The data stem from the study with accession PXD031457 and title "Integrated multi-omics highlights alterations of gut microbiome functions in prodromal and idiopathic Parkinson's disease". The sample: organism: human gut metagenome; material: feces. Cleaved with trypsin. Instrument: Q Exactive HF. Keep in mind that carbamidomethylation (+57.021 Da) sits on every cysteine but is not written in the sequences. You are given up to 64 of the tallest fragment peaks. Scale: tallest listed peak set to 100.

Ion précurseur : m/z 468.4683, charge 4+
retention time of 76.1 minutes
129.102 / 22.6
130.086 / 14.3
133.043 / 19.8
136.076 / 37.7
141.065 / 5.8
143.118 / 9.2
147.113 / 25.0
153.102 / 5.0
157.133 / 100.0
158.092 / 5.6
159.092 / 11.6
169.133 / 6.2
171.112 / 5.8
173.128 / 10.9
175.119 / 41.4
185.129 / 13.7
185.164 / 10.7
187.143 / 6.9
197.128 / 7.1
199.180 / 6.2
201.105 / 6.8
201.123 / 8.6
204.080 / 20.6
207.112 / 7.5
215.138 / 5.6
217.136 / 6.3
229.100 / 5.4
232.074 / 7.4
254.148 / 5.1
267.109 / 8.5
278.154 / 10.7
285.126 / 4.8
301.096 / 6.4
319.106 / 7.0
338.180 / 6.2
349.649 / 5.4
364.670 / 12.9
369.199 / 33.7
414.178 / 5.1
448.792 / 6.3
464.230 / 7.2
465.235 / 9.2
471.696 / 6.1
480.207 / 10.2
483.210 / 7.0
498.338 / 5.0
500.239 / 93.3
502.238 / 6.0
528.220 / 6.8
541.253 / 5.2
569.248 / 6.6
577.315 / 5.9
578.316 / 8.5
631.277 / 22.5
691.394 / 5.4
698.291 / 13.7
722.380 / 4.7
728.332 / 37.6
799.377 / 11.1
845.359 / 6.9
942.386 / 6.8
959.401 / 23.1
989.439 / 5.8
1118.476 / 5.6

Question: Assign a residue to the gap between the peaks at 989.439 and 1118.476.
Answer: With a residue mass of 129.043, glutamate (E) matches the gap of 129.037.

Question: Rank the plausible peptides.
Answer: AICASLHEFNPMMGHR, 0.99

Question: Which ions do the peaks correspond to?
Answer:
a2	157.133
y4	500.239
y1	175.119
y6	728.332
y3	369.199
y5	631.277
CA-CO internal	204.080
imm. C(cam)	133.043
b2	185.129
y6 2+	364.670
SL-CO internal	173.128
SL internal	201.123
HE internal	267.109
CA internal	232.074
CAS internal	319.106
y4-NH3	483.210
HEFN internal	528.220
PM-CO internal	201.105
CAS-H2O internal	301.096
SLH internal	338.180
y8	989.439
y1-NH3	158.092
y9	1118.476
PM internal	229.100
HEF internal	414.178

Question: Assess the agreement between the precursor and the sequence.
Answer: By calculation the m/z is 468.4682, which means an error of +0.2 ppm.

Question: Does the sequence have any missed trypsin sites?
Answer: Zero missed sites.